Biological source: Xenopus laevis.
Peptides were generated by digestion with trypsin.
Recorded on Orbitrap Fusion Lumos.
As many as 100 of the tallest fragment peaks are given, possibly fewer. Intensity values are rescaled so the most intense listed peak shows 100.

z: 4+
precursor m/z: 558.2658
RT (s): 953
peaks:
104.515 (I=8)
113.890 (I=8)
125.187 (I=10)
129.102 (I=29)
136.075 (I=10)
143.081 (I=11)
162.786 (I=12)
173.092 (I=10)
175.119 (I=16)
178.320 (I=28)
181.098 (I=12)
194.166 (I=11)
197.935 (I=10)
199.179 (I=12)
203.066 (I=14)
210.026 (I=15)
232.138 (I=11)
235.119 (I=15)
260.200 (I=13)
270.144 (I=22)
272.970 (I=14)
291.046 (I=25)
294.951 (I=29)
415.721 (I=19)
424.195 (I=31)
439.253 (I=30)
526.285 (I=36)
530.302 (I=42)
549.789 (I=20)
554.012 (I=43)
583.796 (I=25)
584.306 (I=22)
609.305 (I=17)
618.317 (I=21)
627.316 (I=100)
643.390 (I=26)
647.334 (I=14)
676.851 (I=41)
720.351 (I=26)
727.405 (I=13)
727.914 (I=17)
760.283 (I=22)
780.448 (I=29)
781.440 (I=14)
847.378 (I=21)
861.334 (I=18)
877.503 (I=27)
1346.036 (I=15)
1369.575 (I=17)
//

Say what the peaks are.
175.119: y1 +R; 232.138: y2 +G; 530.302: y5 +ANI; 643.390: y6 +I; 780.448: y7 +H; 877.503: y8 +P; 439.253: y8++; 526.285: y10++ +SS; 583.796: y11++ +D; 627.316: y12++ +S; 676.851: y13++ +V; 609.305: y17+++; 618.317: y12-H2O++; 760.283: b6-NH3; 861.334: b7-NH3; 554.012: parent-NH3++++; 203.066: internal-SD; 235.119: internal-PH

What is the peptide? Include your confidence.
1. QM[+15.9949]EKDETVSDSSPHIANIGR: 99%